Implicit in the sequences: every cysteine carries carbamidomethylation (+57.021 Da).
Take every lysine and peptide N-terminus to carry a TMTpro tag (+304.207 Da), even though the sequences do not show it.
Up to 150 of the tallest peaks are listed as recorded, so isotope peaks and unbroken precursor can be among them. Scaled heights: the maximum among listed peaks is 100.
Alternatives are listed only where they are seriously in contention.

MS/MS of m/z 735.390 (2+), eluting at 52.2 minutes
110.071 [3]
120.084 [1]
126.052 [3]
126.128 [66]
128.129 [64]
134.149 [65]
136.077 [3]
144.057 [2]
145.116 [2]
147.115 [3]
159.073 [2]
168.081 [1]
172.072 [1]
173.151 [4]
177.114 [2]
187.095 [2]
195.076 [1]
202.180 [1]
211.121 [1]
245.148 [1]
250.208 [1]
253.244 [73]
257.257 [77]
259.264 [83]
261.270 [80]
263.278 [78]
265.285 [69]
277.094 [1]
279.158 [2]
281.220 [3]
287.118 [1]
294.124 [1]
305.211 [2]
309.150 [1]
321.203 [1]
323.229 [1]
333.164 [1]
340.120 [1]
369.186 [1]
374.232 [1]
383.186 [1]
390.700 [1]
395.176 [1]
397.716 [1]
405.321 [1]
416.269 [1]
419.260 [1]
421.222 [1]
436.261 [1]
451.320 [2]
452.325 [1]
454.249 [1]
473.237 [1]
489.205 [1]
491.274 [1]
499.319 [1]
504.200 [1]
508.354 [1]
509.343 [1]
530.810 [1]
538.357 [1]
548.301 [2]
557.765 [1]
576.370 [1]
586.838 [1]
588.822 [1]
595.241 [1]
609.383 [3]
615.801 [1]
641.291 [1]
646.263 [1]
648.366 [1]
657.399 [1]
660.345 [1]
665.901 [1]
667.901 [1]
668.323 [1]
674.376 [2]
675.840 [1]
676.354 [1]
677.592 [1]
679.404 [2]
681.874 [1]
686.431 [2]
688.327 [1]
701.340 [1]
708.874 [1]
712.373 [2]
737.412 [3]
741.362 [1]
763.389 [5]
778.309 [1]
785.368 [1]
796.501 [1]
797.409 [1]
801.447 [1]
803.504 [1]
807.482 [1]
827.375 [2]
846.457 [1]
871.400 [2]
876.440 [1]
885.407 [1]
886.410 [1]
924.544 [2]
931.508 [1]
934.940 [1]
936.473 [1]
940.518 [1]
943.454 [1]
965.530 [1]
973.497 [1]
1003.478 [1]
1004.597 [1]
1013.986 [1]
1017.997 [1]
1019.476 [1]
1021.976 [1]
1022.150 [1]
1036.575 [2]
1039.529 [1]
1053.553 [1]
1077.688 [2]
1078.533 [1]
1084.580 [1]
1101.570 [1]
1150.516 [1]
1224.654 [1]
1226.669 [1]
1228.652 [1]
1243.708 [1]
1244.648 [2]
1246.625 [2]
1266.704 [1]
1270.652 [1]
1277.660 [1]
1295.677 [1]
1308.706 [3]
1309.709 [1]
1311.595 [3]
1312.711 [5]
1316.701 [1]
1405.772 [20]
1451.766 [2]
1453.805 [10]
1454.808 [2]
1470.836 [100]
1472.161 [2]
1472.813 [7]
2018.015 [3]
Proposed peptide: SM[+15.9949]ETYSK
Probability correct: 0.80
Fragment assignments: 451.32 y1, 538.36 y2, 931.51 y5, 1078.53 y6, 668.32 b3, 1019.48 b6, 136.08 immonium Y, 126.13 tag reporter, 128.13 tag reporter, 134.15 tag reporter, 452.33 y1 iso1

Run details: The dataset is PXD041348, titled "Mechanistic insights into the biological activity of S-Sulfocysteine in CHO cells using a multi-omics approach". Biological source: Cricetulus griseus. Protease: trypsin. Recorded on timsTOF Pro.